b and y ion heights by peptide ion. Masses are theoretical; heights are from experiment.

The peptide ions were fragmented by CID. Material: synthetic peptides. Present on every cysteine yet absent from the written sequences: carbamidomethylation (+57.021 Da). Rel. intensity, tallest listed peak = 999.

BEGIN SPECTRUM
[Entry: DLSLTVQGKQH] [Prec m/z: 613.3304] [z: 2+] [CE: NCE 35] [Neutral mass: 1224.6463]
797.426;999[y7] 499.275;929[y9²⁺] 696.379;619[y6] 469.252;529[y4] 1070.584;470[b10]
555.817;370[y10²⁺] 455.759;260[y8²⁺] 597.310;200[y5] 997.543;200[y9] 910.510;180[y8]
399.217;170[y7²⁺] 316.150;160[b3] 530.282;130[b5] 229.118;120[b2] 284.135;90[y2]
412.230;80[y3] 942.525;80[b9] 629.350;70[b6] 299.159;40[y5²⁺] 429.234;40[b4]
757.409;40[b7] 814.430;40[b8] 348.693;30[y6²⁺] 471.766;20[b9²⁺]
END SPECTRUM

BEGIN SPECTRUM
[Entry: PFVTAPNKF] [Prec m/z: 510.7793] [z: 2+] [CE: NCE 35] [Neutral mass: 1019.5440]
776.430;999[y7] 245.128;829[b2] 677.362;829[y6] 344.197;529[b3] 576.314;310[y5]
505.277;220[y4] 445.245;180[b4] 516.282;180[b5] 855.472;150[b8] 923.499;150[y8]
727.377;120[b7] 294.181;90[y2] 428.240;80[b8²⁺] 166.086;60[y1] 408.224;30[y3]
253.142;20[y4²⁺] 388.719;20[y7²⁺] 462.253;20[y8²⁺] 613.334;10[b6]
END SPECTRUM

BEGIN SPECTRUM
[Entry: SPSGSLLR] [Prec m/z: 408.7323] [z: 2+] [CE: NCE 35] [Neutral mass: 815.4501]
632.373;999[y6] 365.216;969[y7²⁺] 185.092;567[b2] 545.341;447[y5] 488.319;224[y4]
175.119;134[y1] 288.203;119[y2] 316.690;119[y6²⁺] 401.287;119[y3] 272.124;75[b3]
329.146;75[b4] 729.425;75[y7] 642.346;60[b7] 244.663;30[y4²⁺] 529.262;30[b6]
416.178;15[b5]
END SPECTRUM

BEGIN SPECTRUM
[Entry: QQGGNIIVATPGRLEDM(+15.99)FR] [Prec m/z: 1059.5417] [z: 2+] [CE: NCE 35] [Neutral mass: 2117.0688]
1649.861;999[b16] 469.223;845[y3] 1633.873;461[y14] 931.483;384[y17²⁺] 995.512;384[y18²⁺]
1534.834;230[b15] 584.250;154[y4] 982.532;77[b10] 1136.606;77[b12]
END SPECTRUM

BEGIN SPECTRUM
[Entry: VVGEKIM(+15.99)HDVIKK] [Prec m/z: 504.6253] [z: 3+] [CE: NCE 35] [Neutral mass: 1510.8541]
657.366;999[y11²⁺] 706.900;70[y12²⁺] 199.144;50[b2] 626.387;40[b6] 683.382;30[b12²⁺]
487.360;20[y4] 513.303;20[b5] 455.744;10[b8²⁺] 564.334;10[y9²⁺] 619.334;10[b11²⁺]
END SPECTRUM

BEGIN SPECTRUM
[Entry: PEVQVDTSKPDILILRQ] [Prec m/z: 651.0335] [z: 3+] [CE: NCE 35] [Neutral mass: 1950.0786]
862.999;999[y15²⁺] 813.465;420[y14²⁺] 967.594;410[y8] 699.901;370[y12²⁺] 749.435;330[y13²⁺]
642.430;230[y5] 927.520;200[y16²⁺] 484.300;170[y8²⁺] 529.346;170[y4] 755.514;150[y6]
227.103;130[b2] 903.012;130[b16²⁺] 553.298;120[b5] 326.171;110[b3] 668.325;110[b6]
454.230;90[b4] 416.262;80[y3] 856.405;80[b8] 984.500;80[b9] 548.348;70[y9²⁺]
598.793;50[b11²⁺] 870.541;50[y7] 711.877;40[b13²⁺] 769.373;40[b7] 435.774;30[y7²⁺]
591.864;30[y10²⁺] 303.178;20[y2] 541.280;20[b10²⁺] 768.419;20[b14²⁺] 824.961;10[b15²⁺]
END SPECTRUM

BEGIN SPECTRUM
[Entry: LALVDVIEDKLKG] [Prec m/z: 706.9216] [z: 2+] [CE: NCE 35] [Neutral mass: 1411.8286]
669.406;999[b12²⁺] 1016.562;370[y9] 689.383;350[y6] 1209.709;310[b11] 614.861;280[y11²⁺]
802.467;260[y7] 611.376;200[b6] 901.535;160[y8] 512.308;140[b5] 650.380;140[y12²⁺]
1115.631;140[y10] 560.340;130[y5] 445.313;120[y4] 298.213;100[b3] 558.319;100[y10²⁺]
968.530;80[b9] 1096.625;70[b10] 724.460;60[b7] 397.281;50[b4] 605.358;50[b11²⁺]
853.503;50[b8] 317.218;30[y3] 508.785;30[y9²⁺] 1228.715;30[y11] 548.816;20[b10²⁺]
204.134;10[y2] 451.271;10[y8²⁺]
END SPECTRUM

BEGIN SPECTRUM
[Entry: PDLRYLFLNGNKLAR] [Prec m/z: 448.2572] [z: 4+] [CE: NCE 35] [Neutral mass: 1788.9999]
564.990;999[y14³⁺] 526.647;619[y13³⁺] 516.801;170[y9²⁺] 359.240;130[y3] 246.156;50[y2]
379.713;50[b6²⁺] 386.725;50[y7²⁺] 329.703;40[y6²⁺] 487.335;40[y4] 509.790;40[b8²⁺]
213.087;30[b2] 573.343;30[y10²⁺] 658.399;30[y6] 758.420;30[b6] 175.119;20[y1]
323.171;20[b5²⁺] 344.870;20[y9³⁺] 382.565;20[y10³⁺] 453.248;20[b7²⁺] 482.272;20[b4]
488.953;20[y12³⁺] 595.322;20[b10²⁺] 645.336;20[b5] 772.442;20[y7] 808.451;20[b14²⁺]
905.488;20[b7] 241.640;10[b4²⁺] 601.378;10[y5]
END SPECTRUM

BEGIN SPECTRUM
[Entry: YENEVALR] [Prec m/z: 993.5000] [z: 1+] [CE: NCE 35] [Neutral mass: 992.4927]
701.394;999[y6] 458.309;370[y4] 536.199;90[b4] 635.267;60[b5] 587.351;50[y5]
706.304;50[b6] 359.240;40[y3] 407.156;40[b3] 819.388;40[b7] 830.437;40[y7]
293.113;20[b2]
END SPECTRUM

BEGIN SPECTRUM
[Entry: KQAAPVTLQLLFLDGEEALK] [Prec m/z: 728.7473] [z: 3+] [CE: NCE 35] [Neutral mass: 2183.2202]
1019.565;999[b19²⁺] 712.437;849[b13²⁺] 769.951;649[b14²⁺] 761.368;599[y7] 1021.520;539[y9]
874.452;519[y8] 646.341;509[y6] 927.504;400[b17²⁺] 582.361;350[b11²⁺] 655.895;310[b12²⁺]
963.023;300[b18²⁺] 399.235;290[b4] 862.983;260[b16²⁺] 696.404;230[b7] 798.461;180[b15²⁺]
589.319;160[y5] 460.277;150[y4] 1134.604;140[y10] 929.022;130[y17²⁺] 744.919;110[y13²⁺]
525.819;100[b10²⁺] 795.443;90[y14²⁺] 469.277;80[b9²⁺] 496.288;80[b5] 567.806;80[y10²⁺]
809.488;80[b8] 331.234;70[y3] 844.977;70[y15²⁺] 937.547;70[b9] 1028.570;70[y19²⁺]
1050.631;70[b10] 260.197;60[y2] 624.348;60[y11²⁺] 688.377;60[y12²⁺] 893.503;60[y16²⁺]
298.182;50[b6²⁺] 511.264;50[y9²⁺] 595.356;50[b6] 964.541;50[y18²⁺] 1163.715;50[b11]
248.648;40[b5²⁺] 1247.688;40[y11] 328.198;30[b3] 405.248;30[b8²⁺] 437.729;30[y8²⁺]
1310.783;30[b12] 230.642;20[y4²⁺] 323.674;20[y6²⁺] 348.706;20[b7²⁺] 381.187;20[y7²⁺]
295.163;10[y5²⁺]
END SPECTRUM

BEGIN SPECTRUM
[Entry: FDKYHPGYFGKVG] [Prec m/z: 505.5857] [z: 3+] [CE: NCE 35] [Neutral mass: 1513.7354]
412.719;999[y8²⁺] 691.320;679[b5] 481.248;430[y9²⁺] 670.356;320[y6] 626.827;270[y11²⁺]
684.341;150[y12²⁺] 423.201;90[b7²⁺] 562.780;80[y10²⁺] 727.377;80[y7] 824.430;80[y8]
606.777;70[b10²⁺] 175.108;50[y2] 263.103;50[b2] 360.224;50[y4] 578.267;50[b9²⁺]
346.164;30[b5²⁺] 554.261;30[b4] 394.690;20[b6²⁺] 391.198;10[b3]
END SPECTRUM